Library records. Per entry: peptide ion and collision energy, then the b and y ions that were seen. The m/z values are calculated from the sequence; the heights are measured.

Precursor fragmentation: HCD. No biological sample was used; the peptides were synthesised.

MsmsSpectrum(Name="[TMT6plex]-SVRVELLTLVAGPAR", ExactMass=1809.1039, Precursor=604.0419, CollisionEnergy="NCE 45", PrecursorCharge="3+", mz=[172.1080,175.1190,246.1561,286.6895,317.2022,343.2088,400.2303,400.7450,416.2707,457.2870,471.2674,513.8291,564.3529,570.3358,572.3718,620.8950,670.4291,671.4402,683.4199,705.9477,734.4584,784.4676,800.4828,818.5034,897.5516,913.5668,1010.6357,1026.6509,1127.6986,1139.6783,1238.7467,1240.7826], intensity=[20,1000,30,200,100,70,190,380,140,120,400,170,410,340,50,320,110,30,200,60,50,400,130,40,270,40,140,40,90,90,80,90], ann=["y3 2+","y1","y2","b3 2+","b1","y3","y4","b5 2+","b2","b6 2+","y5","b7 2+","b8 2+","y6","b3","b9 2+","b10 2+","b4","y7","b11 2+","b12 2+","y8","b5","b14 2+","y9","b6","y10","b7","b8","y11","y12","b9"])

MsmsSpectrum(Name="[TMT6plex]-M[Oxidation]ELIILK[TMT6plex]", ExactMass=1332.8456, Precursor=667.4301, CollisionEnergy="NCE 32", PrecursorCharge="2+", mz=[376.2757,377.2056,489.3598,506.2482,602.4438,619.3323,715.5280,732.4163,828.6120,845.5004,957.6546,958.5845], intensity=[960,280,810,350,1000,430,710,430,490,300,490,270], ann=["y1","b1","y2","b2","y3","b3","y4","b4","y5","b5","y6","b6"])

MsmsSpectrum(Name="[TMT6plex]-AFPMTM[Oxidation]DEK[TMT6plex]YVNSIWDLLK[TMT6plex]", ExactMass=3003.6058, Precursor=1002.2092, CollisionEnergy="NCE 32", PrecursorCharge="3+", mz=[301.2073,376.2757,448.2757,489.3598,545.3285,602.4438,676.3690,717.4708,763.3934,777.4167,844.9250,894.4592,903.5501,919.0530,951.4807,983.5743,994.9967,1016.6342,1039.4790,1041.0878,1051.5388,1103.6663,1202.0919,1217.7091,1258.6339,1279.1759,1315.1759,1316.7776,1352.7102,1479.8409], intensity=[741,741,1000,296,37,741,111,296,74,74,111,111,556,148,111,444,74,148,74,74,74,185,148,259,37,148,37,148,37,111], ann=["b1","y1","b2","y2","b3","y3","b4","y4","b9 2+","b5","b10 2+","b11 2+","y5","y11 2+","b12 2+","y12 2+","b13 2+","y6","b7","y13 2+","b14 2+","y7","b16 2+","y8","b17 2+","y17 2+","b18 2+","y9","y18 2+","y10"])

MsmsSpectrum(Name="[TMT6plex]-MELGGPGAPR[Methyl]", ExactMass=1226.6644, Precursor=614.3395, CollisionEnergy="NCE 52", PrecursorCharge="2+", mz=[189.1346,256.1530,286.1874,313.1745,357.2245,361.2107,490.2533,511.2987,603.3373,625.3416,660.3588,717.3802,738.4257,814.4330,871.4545], intensity=[480,30,230,20,50,560,1000,40,210,40,410,730,50,40,110], ann=["y1","y5 2+","y2","y7 2+","y3","b1","b2","y5","b3","y7","b4","b5","y8","b6","b7"])

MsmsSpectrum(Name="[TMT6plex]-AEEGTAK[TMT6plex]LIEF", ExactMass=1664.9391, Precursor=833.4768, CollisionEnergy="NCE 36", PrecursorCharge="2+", mz=[166.0863,301.2073,430.2499,573.3320,616.3140,629.8740,686.4160,717.3616,750.9373,788.3987,878.5549,949.5920,1050.6396,1107.6611,1145.6566,1236.7037,1365.7463], intensity=[10,240,290,1000,70,950,590,180,500,190,90,70,30,100,20,60,60], ann=["y1","b1","b2","b7 2+","b4","b8 2+","b9 2+","b5","b10 2+","b6","y5","y6","y7","y8","b7","y9","y10"])